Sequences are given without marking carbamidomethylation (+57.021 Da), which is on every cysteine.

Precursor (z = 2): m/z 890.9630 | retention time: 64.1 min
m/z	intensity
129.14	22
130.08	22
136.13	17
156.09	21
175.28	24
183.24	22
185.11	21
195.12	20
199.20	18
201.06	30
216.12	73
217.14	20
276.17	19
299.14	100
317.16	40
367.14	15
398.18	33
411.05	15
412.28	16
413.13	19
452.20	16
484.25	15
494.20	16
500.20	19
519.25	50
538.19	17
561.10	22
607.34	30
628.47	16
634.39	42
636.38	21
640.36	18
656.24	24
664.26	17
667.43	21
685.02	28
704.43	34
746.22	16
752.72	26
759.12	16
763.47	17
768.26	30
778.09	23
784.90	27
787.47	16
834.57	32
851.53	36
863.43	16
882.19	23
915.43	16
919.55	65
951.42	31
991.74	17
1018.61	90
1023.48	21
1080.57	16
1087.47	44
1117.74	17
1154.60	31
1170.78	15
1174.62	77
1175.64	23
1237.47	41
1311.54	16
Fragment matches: 175.28 [y1 +R], 519.25 [y5], 634.39 [y6 +D], 919.55 [y9 +GLD], 1018.61 [y10 +V], 1117.74 [y11 +V], 1174.62 [y12 +G], 685.02 [y14^2 +GH], 778.09 [y16^2 +AD], 834.57 [y17^2 +L], 607.34 [b6], 664.26 [b7 +G], 763.47 [b8 +V], 199.20 [a2], 636.38 [a7], 882.19 [p-H2O^2], 1175.64 [y12 iso1]
Ranking:
#1 LLADGHGVVGLDDLSSGR, probability 99%
Modified residues: none; Calculated monoisotopic mass: 1779.9115 Da; Mass error: -0.0 ppm; Intensity explained: 34%; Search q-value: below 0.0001; Protein match: UDP-glucose 4-epimerase (MSMEG_6142, A0R5C5); Protein's organism: Mycolicibacterium smegmatis; Neutral mass: 1779.911 Da; Residues the ladder does not order: A3-D4, G5-H6, G10-D12, L14-G17

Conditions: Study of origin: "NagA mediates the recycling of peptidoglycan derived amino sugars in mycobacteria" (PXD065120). Taxonomy: Mycolicibacterium smegmatis. Conditions of this sample: material: whole cells; medium: Middlebrook 7H9; time: mid-exponential phase (OD600 0.8); genotype: nagA deletion mutant. Proteins were subjected to digestion with trypsin. Instrument for these spectra: Orbitrap Fusion. Fragments were measured at unit resolution, so match them within 0.5 m/z.